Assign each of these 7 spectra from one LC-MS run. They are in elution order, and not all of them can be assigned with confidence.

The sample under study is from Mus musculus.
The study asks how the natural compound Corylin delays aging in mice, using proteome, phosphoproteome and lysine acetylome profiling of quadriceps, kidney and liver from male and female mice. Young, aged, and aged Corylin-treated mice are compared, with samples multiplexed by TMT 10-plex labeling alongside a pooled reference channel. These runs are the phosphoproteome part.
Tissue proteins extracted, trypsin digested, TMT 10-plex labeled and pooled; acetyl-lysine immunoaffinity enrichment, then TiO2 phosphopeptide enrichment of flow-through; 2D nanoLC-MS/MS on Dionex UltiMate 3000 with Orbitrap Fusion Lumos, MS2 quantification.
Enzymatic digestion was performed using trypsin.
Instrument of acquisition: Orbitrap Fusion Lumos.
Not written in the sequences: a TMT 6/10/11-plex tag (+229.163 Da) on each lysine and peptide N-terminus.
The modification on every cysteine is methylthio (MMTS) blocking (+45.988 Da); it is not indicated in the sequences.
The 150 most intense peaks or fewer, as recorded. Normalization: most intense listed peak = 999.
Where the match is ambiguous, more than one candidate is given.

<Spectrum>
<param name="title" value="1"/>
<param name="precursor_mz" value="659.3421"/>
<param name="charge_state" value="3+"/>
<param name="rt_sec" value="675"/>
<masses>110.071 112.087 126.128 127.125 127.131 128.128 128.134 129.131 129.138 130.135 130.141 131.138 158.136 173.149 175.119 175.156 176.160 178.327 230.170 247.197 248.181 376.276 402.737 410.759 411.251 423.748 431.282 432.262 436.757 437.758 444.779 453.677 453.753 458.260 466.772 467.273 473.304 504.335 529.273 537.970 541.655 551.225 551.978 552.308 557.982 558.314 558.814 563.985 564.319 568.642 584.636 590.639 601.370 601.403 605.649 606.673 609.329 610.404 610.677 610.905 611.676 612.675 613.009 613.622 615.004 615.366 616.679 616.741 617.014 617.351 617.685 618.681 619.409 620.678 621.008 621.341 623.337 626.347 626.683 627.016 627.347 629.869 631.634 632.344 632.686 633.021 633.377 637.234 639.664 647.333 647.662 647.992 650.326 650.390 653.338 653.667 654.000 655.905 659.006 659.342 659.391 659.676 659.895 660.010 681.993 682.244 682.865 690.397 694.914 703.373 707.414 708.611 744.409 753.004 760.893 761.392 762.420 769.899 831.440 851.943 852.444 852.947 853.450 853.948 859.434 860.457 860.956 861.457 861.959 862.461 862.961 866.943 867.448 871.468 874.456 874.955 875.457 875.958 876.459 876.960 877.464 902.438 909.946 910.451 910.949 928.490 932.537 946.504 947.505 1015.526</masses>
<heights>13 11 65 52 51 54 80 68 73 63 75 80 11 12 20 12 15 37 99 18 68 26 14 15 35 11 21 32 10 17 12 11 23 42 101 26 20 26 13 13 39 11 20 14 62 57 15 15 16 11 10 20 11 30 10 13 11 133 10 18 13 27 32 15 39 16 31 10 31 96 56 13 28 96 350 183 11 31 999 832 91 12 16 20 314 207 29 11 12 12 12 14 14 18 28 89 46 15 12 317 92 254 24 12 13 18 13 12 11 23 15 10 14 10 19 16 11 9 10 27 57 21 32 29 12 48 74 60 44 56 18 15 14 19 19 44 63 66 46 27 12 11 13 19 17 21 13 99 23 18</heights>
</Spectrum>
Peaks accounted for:
  376.276 y(1)+
  504.335 y(2)+
  633.377 y(3)+
  762.420 y(4)+
  946.504 y(6)+
  473.304 b(2)+
  707.414 b(4)+
  432.262 b(5)++
  615.366 y(3)-H2O+
  744.409 y(4)-H2O+
  831.440 y(5)-H2O+
  928.490 y(6)-H2O+
  1015.526 y(7)-H3PO4+
  703.373 y(10)-H3PO4++
  423.748 b(5)-NH3++
  932.537 b(6)-H3PO4+
  466.772 b(6)-H3PO4++
  623.337 b(9)-H3PO4++
  626.683 precursor-H3PO4+++
  653.338 precursor-H2O+++
  653.667 precursor-NH3+++
  659.342 precursor+++
  110.071 imm H
  112.087 imm R-NH3
  230.170 cleaved tag
  126.128 reporter
  127.125 reporter
  127.131 reporter
  128.128 reporter
  128.134 reporter
  129.131 reporter
  129.138 reporter
  130.135 reporter
  130.141 reporter
  131.138 reporter
  467.273 b(6)-H3PO4++ iso1
  627.016 precursor-H3PO4+++ iso1
  627.347 precursor-H3PO4+++ iso2
  654.000 precursor-NH3+++ iso1
  659.676 precursor+++ iso1
  660.010 precursor+++ iso2
  947.505 y(6)+ iso1
Best match: SRPHRS(+79.97)PSEEQK - 0.99
Mods: phosphorylation on S6
Calculated mass: 1975.0042 Da
Share of listed intensity explained: 51%
Order not shown by the fragments: S1-R2, P3-H4, P7-S8

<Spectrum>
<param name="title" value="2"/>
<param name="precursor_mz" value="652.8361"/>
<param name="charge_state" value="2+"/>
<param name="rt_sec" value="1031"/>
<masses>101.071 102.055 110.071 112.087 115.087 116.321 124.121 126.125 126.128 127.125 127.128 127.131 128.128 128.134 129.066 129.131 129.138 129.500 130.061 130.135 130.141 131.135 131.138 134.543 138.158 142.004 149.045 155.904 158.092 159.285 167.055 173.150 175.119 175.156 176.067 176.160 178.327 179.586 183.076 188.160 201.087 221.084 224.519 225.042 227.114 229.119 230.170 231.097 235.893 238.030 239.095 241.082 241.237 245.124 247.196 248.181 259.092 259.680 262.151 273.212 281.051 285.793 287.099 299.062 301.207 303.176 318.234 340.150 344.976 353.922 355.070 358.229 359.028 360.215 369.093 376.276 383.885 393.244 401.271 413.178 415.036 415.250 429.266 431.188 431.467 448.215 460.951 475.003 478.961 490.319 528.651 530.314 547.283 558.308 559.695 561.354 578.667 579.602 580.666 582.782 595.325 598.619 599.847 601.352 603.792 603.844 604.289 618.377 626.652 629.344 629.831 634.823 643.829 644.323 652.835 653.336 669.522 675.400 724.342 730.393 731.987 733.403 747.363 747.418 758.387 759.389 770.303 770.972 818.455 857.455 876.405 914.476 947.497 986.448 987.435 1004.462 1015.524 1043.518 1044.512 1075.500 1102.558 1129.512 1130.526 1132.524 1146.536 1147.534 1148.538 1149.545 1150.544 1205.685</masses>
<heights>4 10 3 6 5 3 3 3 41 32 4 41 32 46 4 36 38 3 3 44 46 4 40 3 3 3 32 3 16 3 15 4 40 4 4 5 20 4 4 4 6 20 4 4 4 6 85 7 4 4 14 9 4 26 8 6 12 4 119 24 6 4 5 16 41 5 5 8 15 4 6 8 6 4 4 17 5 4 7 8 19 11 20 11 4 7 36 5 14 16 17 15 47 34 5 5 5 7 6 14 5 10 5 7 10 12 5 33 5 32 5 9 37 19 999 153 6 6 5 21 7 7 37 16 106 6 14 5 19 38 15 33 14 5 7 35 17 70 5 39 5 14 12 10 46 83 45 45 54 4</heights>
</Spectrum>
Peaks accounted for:
  175.119 y(1)+
  262.151 y(2)+
  448.215 y(4)+
  547.283 y(5)+
  747.363 y(7)+
  876.405 y(8)+
  1004.462 y(9)+
  301.207 b(1)+
  429.266 b(2)+
  558.308 b(3)+
  629.344 b(4)+
  758.387 b(5)+
  857.455 b(6)+
  914.476 b(7)+
  1043.518 b(8)+
  158.092 y(1)-NH3+
  245.124 y(2)-NH3+
  431.188 y(4)-NH3+
  986.448 y(9)-H2O+
  987.435 y(9)-NH3+
  273.212 a(1)+
  401.271 a(2)+
  530.314 a(3)+
  601.352 a(4)+
  730.393 a(5)+
  1015.524 a(8)+
  643.829 precursor-H2O++
  652.835 precursor++
  183.076 int(EA-H2O)
  201.087 int(EA)
  229.119 int(EV)
  101.071 imm Q
  102.055 imm E
  112.087 imm R-NH3
  230.170 cleaved tag
  126.125 reporter
  126.128 reporter
  127.125 reporter
  127.128 reporter
  127.131 reporter
  128.128 reporter
  128.134 reporter
  129.131 reporter
  129.138 reporter
  130.135 reporter
  130.141 reporter
  131.135 reporter
  131.138 reporter
  653.336 precursor++ iso1
  759.389 b(5)+ iso1
  1044.512 b(8)+ iso1
Best match: AQEAEVGESR - 0.99
Mods: only the fixed ones
Calculated mass: 1303.6571 Da
Share of listed intensity explained: 70%
Order not shown by the fragments: none

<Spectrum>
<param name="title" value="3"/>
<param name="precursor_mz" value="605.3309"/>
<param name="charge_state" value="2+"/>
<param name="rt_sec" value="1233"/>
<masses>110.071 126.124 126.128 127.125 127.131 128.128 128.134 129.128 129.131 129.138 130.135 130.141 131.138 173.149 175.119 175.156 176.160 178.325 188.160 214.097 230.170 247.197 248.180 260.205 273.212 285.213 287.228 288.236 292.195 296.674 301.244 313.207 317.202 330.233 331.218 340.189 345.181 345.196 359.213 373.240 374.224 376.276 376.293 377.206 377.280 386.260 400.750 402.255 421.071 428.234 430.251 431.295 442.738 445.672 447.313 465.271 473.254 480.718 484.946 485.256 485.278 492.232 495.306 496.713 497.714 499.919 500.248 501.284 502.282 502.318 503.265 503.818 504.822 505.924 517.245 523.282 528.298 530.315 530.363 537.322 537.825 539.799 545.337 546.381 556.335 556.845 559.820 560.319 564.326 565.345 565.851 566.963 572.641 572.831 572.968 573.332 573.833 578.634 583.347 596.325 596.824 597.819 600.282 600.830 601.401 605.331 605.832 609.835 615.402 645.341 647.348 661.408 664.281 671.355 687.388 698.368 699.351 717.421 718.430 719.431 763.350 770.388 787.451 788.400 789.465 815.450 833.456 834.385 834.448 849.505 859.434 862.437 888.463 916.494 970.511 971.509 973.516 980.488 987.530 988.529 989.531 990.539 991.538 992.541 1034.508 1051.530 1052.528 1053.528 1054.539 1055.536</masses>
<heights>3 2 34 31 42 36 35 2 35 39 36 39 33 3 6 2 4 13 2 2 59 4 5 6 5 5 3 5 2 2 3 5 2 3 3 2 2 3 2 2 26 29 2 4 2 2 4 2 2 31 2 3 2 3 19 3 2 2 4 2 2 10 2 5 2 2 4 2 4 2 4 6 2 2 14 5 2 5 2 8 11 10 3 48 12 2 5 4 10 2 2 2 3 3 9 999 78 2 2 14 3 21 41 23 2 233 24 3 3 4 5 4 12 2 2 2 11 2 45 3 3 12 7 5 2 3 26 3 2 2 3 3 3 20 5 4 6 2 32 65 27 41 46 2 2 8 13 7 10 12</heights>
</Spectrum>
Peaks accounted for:
  376.276 y(1)+
  447.313 y(2)+
  546.381 y(3)+
  661.408 y(4)+
  718.430 y(5)+
  833.456 y(6)+
  377.206 b(1)+
  492.232 b(2)+
  664.281 b(4)+
  763.350 b(5)+
  834.385 b(6)+
  815.450 y(6)-H2O+
  428.234 b(2)-CH4SO+
  485.256 b(3)-CH4SO+
  600.282 b(4)-CH4SO+
  699.351 b(5)-CH4SO+
  770.388 b(6)-CH4SO+
  573.332 precursor-CH4SO++
  596.325 precursor-H2O++
  605.331 precursor++
  230.170 cleaved tag
  126.124 reporter
  126.128 reporter
  127.125 reporter
  127.131 reporter
  128.128 reporter
  128.134 reporter
  129.128 reporter
  129.131 reporter
  129.138 reporter
  130.135 reporter
  130.141 reporter
  131.138 reporter
  377.280 y(1)+ iso1
  573.833 precursor-CH4SO++ iso1
  596.824 precursor-H2O++ iso1
  605.832 precursor++ iso1
  719.431 y(5)+ iso1
Best match: M(+15.99)DGDVAK - 0.90
Mods: oxidation on M1
Calculated mass: 1208.6477 Da
Share of listed intensity explained: 74%
Order not shown by the fragments: none

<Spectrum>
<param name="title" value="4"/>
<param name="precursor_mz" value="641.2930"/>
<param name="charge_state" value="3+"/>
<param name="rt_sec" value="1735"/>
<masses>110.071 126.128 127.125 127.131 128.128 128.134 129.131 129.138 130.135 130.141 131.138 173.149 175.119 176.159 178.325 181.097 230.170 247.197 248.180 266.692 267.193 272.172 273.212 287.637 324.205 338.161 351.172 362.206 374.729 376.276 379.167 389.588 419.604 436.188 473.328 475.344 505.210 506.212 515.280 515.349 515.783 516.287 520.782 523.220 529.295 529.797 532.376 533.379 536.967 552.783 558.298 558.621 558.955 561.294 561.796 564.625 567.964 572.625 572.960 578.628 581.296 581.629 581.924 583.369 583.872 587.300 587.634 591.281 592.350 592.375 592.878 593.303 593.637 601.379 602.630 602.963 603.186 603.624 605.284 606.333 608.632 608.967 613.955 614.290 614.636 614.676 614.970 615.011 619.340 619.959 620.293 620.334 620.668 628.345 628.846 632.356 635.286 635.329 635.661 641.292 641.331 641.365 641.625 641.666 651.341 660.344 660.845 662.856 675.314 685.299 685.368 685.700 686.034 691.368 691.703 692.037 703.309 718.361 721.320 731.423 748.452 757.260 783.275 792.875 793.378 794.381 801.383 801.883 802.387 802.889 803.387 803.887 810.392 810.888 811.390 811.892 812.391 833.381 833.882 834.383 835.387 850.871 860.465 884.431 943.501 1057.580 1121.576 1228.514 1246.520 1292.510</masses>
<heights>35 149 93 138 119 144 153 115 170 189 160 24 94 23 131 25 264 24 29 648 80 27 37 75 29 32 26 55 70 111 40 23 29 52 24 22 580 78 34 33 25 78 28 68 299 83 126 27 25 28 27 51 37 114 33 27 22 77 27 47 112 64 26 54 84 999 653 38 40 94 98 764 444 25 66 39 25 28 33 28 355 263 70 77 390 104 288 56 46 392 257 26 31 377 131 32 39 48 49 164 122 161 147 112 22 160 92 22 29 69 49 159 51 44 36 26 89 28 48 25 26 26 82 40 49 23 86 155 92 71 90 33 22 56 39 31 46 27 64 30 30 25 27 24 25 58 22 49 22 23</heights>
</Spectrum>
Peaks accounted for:
  175.119 y(1)+
  532.376 y(2)+
  266.692 y(2)++
  324.205 y(3)++
  748.452 y(4)+
  374.729 y(4)++
  1121.576 y(7)+
  561.294 y(7)++
  660.344 y(9)++
  379.167 b(1)+
  436.188 b(2)+
  603.186 b(3)+
  515.349 y(2)-NH3+
  731.423 y(4)-NH3+
  860.465 y(5)-NH3+
  1057.580 y(7)-CH4SO+
  529.295 y(7)-CH4SO++
  552.783 y(7)-NH3++
  628.345 y(9)-CH4SO++
  651.341 y(9)-H2O++
  505.210 b(3)-H3PO4+
  703.309 b(5)-H3PO4+
  783.275 b(5)-H2O+
  1292.510 b(10)-H3PO4+
  351.172 a(1)+
  608.632 precursor-H3PO4+++
  619.959 precursor-CH4SO+++
  635.286 precursor-H2O+++
  641.292 precursor+++
  230.170 cleaved tag
  126.128 reporter
  127.125 reporter
  127.131 reporter
  128.128 reporter
  128.134 reporter
  129.131 reporter
  129.138 reporter
  130.135 reporter
  130.141 reporter
  131.138 reporter
  267.193 y(2)++ iso1
  506.212 b(3)-H3PO4+ iso1
  529.797 y(7)-CH4SO++ iso1
  533.379 y(2)+ iso1
  561.796 y(7)++ iso1
  608.967 precursor-H3PO4+++ iso1
  620.293 precursor-CH4SO+++ iso1
  628.846 y(9)-CH4SO++ iso1
  641.625 precursor+++ iso1
  660.845 y(9)++ iso1
Best match: CGS(+79.97)PTPM(+15.99)ETDKR - 0.98
Mods: phosphorylation on S3 and oxidation on M7
Calculated mass: 1920.8551 Da
Share of listed intensity explained: 45%
Order not shown by the fragments: P4-T5, P6-E8

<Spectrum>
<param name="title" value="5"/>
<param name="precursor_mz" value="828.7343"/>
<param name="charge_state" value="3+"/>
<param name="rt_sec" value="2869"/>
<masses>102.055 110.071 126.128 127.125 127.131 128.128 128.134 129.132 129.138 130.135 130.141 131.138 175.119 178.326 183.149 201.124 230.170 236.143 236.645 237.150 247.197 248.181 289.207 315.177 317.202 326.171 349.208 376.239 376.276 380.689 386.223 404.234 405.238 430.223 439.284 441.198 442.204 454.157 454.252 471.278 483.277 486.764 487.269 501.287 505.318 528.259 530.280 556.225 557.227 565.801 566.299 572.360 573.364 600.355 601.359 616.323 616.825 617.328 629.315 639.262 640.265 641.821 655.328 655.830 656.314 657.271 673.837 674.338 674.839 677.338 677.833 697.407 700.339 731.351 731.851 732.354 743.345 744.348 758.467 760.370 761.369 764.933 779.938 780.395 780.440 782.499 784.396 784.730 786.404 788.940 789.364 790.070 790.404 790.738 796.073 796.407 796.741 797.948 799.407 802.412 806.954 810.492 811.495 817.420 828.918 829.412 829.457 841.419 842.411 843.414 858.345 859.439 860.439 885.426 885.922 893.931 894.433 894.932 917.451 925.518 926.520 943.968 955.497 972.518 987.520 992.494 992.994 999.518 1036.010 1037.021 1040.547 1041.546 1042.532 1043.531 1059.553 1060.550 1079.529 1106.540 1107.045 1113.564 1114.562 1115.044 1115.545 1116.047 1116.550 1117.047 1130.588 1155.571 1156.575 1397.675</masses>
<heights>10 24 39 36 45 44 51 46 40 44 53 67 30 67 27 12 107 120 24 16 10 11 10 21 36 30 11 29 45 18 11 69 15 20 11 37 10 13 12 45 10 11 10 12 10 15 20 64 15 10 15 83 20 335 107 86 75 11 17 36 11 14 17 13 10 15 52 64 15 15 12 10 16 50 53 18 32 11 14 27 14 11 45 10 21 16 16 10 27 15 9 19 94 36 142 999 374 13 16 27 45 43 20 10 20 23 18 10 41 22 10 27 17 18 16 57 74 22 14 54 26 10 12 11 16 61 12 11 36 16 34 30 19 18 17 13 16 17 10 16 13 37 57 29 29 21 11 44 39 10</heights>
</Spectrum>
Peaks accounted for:
  175.119 y(1)+
  858.345 y(7)+
  317.202 b(1)+
  404.234 b(2)+
  501.287 b(3)+
  600.355 b(4)+
  697.407 b(5)+
  810.492 b(6)+
  925.518 b(7)+
  1040.547 b(8)+
  1155.571 b(9)+
  315.177 y(3)-H3PO4+
  471.278 y(4)-H3PO4+
  236.143 y(4)-H3PO4++
  760.370 y(7)-H3PO4+
  380.689 y(7)-H3PO4++
  859.439 y(8)-H3PO4+
  430.223 y(8)-H3PO4++
  972.518 y(9)-H3PO4+
  486.764 y(9)-H3PO4++
  1059.553 y(10)-H3PO4+
  530.280 y(10)-H3PO4++
  1130.588 y(11)-H3PO4+
  565.801 y(11)-H3PO4++
  616.323 y(12)-H3PO4++
  673.837 y(13)-H3PO4++
  731.351 y(14)-H3PO4++
  893.931 y(17)-H3PO4++
  386.223 b(2)-H2O+
  483.277 b(3)-H2O+
  1106.540 b(20)-H3PO4++
  289.207 a(1)+
  376.239 a(2)+
  572.360 a(4)+
  782.499 a(6)+
  796.073 precursor-H3PO4+++
  326.171 int(PID)
  441.198 int(PIDD)
  556.225 int(PIDDD)
  657.271 int(PIDDDT)
  230.170 cleaved tag
  126.128 reporter
  127.125 reporter
  127.131 reporter
  128.128 reporter
  128.134 reporter
  129.132 reporter
  129.138 reporter
  130.135 reporter
  130.141 reporter
  131.138 reporter
  236.645 y(4)-H3PO4++ iso1
  405.238 b(2)+ iso1
  442.204 int(PIDD) iso1
  487.269 y(9)-H3PO4++ iso1
  557.227 int(PIDDD) iso1
  573.364 a(4)+ iso1
  601.359 b(4)+ iso1
  616.825 y(12)-H3PO4++ iso1
  617.328 y(12)-H3PO4++ iso2
  674.338 y(13)-H3PO4++ iso1
  674.839 y(13)-H3PO4++ iso2
  731.851 y(14)-H3PO4++ iso1
  732.354 y(14)-H3PO4++ iso2
  761.369 y(7)-H3PO4+ iso1
  811.495 b(6)+ iso1
  860.439 y(8)-H3PO4+ iso1
  894.433 y(17)-H3PO4++ iso1
  894.932 y(17)-H3PO4++ iso2
  926.520 b(7)+ iso1
  1041.546 b(8)+ iso1
  1060.550 y(10)-H3PO4+ iso1
  1107.045 b(20)-H3PO4++ iso1
  1156.575 b(9)+ iso1
Best match: SSPVPIDDDTASIVSSDRAS(+79.97)R - 0.98
Mods: phosphorylation on S20
Calculated mass: 2483.1744 Da
Share of listed intensity explained: 51%
Order not shown by the fragments: T10-V14, S15-S20

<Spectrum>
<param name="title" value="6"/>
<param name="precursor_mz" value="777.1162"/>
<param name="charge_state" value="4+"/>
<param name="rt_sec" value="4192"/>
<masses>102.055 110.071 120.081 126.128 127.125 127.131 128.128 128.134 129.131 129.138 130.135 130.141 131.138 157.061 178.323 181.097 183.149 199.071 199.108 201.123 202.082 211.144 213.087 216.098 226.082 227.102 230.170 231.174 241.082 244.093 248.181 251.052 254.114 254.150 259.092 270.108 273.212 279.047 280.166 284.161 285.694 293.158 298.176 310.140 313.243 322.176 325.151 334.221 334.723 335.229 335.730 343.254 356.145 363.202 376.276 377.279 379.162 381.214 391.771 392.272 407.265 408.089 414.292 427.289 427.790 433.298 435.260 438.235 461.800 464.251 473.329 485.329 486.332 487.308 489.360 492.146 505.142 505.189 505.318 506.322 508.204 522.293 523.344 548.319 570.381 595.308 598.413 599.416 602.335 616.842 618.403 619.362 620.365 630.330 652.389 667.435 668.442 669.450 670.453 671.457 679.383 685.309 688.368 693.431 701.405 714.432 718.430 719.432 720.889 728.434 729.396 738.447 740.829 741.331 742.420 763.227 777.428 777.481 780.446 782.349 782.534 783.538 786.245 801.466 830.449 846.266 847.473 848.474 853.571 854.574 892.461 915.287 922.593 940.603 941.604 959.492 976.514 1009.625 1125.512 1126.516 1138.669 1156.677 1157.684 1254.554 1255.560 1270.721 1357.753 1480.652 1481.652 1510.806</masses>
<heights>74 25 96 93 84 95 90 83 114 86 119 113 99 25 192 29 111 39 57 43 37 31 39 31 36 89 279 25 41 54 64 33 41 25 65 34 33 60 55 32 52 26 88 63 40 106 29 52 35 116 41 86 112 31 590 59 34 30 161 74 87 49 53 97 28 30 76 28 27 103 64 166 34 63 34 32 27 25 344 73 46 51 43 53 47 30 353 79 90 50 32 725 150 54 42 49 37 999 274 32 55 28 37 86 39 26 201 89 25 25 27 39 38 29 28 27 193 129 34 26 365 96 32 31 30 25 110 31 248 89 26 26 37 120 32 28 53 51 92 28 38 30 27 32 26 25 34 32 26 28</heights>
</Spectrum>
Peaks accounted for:
  376.276 y(1)+
  505.318 y(2)+
  619.362 y(3)+
  718.430 y(4)+
  847.473 y(5)+
  976.514 y(6)+
  1125.512 y(7)+
  1254.554 y(8)+
  1480.652 y(10)+
  740.829 y(10)++
  343.254 b(1)+
  414.292 b(2)+
  485.329 b(3)+
  598.413 b(4)+
  669.450 b(5)+
  782.534 b(6)+
  853.571 b(7)+
  940.603 b(8)+
  1156.677 b(10)+
  1270.721 b(11)+
  1357.753 b(12)+
  487.308 y(2)-H2O+
  602.335 y(3)-NH3+
  701.405 y(4)-NH3+
  830.449 y(5)-NH3+
  959.492 y(6)-NH3+
  782.349 y(11)-H3PO4++
  922.593 b(8)-H2O+
  1009.625 b(9)-H2O+
  1138.669 b(10)-H2O+
  199.108 int(PE-CO)
  202.082 int(NS)
  216.098 int(EN-CO)
  226.082 int(EN-H2O)
  227.102 int(PE)
  241.082 int(EE-H2O)
  244.093 int(EN)
  251.052 int(EC-CO)
  259.092 int(EE)
  279.047 int(EC)
  356.145 int(PEE)
  408.089 int(EEC)
  505.142 int(PEEC)
  763.227 int(PEECEE)
  102.055 imm E
  230.170 cleaved tag
  126.128 reporter
  127.125 reporter
  127.131 reporter
  128.128 reporter
  128.134 reporter
  129.131 reporter
  129.138 reporter
  130.135 reporter
  130.141 reporter
  131.138 reporter
  231.174 cleaved tag iso1
  377.279 y(1)+ iso1
  486.332 b(3)+ iso1
  506.322 y(2)+ iso1
  599.416 b(4)+ iso1
  620.365 y(3)+ iso1
  670.453 b(5)+ iso1
  671.457 b(5)+ iso2
  719.432 y(4)+ iso1
  741.331 y(10)++ iso1
  783.538 b(6)+ iso1
  848.474 y(5)+ iso1
  854.574 b(7)+ iso1
  941.604 b(8)+ iso1
  1126.516 y(7)+ iso1
  1157.684 b(10)+ iso1
  1255.560 y(8)+ iso1
  1481.652 y(10)+ iso1
Best match: LAALALASSENSST(+79.97)PEECEEVNEK - 0.70; or LAALALASSENSS(+79.97)TPEECEEVNEK - 0.25
The peaks do not settle the modification site.

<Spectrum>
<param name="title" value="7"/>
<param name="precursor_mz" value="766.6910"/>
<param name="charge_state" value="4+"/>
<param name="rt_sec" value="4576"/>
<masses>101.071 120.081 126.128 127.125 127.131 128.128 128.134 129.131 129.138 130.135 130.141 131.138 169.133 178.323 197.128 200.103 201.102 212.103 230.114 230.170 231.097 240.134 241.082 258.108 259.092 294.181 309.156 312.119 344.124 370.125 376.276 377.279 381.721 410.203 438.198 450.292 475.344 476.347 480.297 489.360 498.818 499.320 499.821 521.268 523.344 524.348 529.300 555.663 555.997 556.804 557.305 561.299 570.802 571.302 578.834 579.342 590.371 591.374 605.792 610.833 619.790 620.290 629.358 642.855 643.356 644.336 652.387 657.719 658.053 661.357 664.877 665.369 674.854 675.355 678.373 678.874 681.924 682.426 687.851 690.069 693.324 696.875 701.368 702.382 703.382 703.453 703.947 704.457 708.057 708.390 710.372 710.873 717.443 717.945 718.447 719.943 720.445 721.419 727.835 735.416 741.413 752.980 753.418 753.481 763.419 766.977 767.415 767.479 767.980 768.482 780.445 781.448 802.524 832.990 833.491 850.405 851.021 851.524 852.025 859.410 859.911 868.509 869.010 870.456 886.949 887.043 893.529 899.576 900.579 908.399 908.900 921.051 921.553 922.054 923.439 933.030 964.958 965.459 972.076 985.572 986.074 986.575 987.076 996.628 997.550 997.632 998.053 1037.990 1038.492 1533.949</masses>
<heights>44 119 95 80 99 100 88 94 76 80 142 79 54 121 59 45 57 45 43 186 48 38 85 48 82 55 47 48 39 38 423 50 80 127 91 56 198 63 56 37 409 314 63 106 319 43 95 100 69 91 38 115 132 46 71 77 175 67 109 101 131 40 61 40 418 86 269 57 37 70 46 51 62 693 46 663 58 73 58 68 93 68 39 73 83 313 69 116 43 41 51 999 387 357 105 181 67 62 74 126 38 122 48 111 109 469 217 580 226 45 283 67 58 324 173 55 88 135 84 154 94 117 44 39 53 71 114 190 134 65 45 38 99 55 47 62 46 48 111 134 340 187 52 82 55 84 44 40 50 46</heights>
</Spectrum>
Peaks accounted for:
  376.276 y(1)+
  475.344 y(2)+
  590.371 y(3)+
  703.453 y(4)+
  802.524 y(5)+
  899.576 y(6)+
  450.292 y(6)++
  996.628 y(7)+
  498.818 y(7)++
  681.924 b(12)++
  717.443 b(13)++
  851.021 b(16)++
  921.051 b(18)-H3PO4++
  985.572 b(19)-H3PO4++
  200.103 int(AGA)
  240.134 int(PAA)
  294.181 int(PPV)
  101.071 imm Q
  230.170 cleaved tag
  126.128 reporter
  127.125 reporter
  127.131 reporter
  128.128 reporter
  128.134 reporter
  129.131 reporter
  129.138 reporter
  130.135 reporter
  130.141 reporter
  131.138 reporter
  377.279 y(1)+ iso1
  476.347 y(2)+ iso1
  499.320 y(7)++ iso1
  499.821 y(7)++ iso2
  591.374 y(3)+ iso1
  682.426 b(12)++ iso1
  704.457 y(4)+ iso1
  717.945 b(13)++ iso1
  718.447 b(13)++ iso2
  851.524 b(16)++ iso1
  852.025 b(16)++ iso2
  900.579 y(6)+ iso1
  997.632 y(7)+ iso1
Best match: GVAGALRPLLQGAVPAAS(+79.97)EPPVLDVK - 0.90
Mods: phosphorylation on S18
Calculated mass: 3062.7299 Da
Share of listed intensity explained: 30%
Order not shown by the fragments: G1-G12, V14-A16, A17-E19